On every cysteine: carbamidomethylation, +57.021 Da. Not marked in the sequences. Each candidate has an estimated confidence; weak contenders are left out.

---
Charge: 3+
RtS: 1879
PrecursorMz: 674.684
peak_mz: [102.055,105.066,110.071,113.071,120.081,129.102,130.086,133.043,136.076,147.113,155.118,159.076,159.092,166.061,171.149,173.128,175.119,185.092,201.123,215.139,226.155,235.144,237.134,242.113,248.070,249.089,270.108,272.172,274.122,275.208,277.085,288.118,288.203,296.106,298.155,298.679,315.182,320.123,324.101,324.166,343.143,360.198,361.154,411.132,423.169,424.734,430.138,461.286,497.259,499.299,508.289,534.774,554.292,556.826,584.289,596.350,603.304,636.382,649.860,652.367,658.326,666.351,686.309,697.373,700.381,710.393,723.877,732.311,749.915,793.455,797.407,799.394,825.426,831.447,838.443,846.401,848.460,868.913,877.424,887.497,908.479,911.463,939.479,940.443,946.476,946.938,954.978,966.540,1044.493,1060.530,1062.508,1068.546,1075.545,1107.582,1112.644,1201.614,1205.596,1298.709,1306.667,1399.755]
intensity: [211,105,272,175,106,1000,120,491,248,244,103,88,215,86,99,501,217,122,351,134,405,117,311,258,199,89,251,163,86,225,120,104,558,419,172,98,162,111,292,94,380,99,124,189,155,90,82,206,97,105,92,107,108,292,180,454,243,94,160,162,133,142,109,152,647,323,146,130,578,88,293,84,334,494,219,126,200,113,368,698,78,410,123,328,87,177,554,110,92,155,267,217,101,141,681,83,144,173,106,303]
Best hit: LSCYVTGEPKPETVWKK (firm)
Mods: only the fixed ones; Molecular formula: C92H144N22O27S; Theoretical neutral mass: 2021.0292 Da; Intensity explained: 46%; Cleavages seen: 11 of 16; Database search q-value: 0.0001; Organism: Homo sapiens; Measured neutral mass: 2021.030 Da; Residues whose order the peaks leave open: G7-E8, P9-K10, P11-V14
Marked peaks: 147.113 (y1); 275.208 (y2); 461.286 (y3); 887.497 (y7); 1112.644 (y9); 556.826 (y9^2); 1298.709 (y11); 649.860 (y11^2); 1399.755 (y12); 700.381 (y12^2); 749.915 (y13^2); 831.447 (y14^2); 911.463 (y15^2); 954.978 (y16^2); 201.123 (b2); 361.154 (b3); 129.102 (y1-H2O); 130.086 (y1-NH3); 499.299 (y8-H2O^2); 343.143 (b3-H2O); 173.128 (a2); 270.108 (int(TGE-H2O)); 288.118 (int(TGE)); 411.132 (int(SCY)); 423.169 (int(CYV)); 652.367 (int(PKPETV)); 102.055 (immonium E); 133.043 (immonium C(cam)); 136.076 (immonium Y); 159.092 (immonium W)
Probable co-eluting peptide: M[+15.9949]EGDLNEM[+15.9949]EIQLSHANR/3 at m/z 673.63, with 175.119 (y1); 277.085 (b2); 360.198 (y3); 497.259 (y4); 584.289 (y5); 697.373 (y6); 825.426 (y7)

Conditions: Derived from Homo sapiens. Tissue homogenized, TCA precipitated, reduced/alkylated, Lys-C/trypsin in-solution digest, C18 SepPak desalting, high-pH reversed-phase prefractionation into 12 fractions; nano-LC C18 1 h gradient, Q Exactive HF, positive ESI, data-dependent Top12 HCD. Recorded for this sample: material: right atrium biopsy; clinical group: mitral valve regurgitation; fraction: 12. Proteolytic enzyme: trypsin. Ions fragmented via HCD.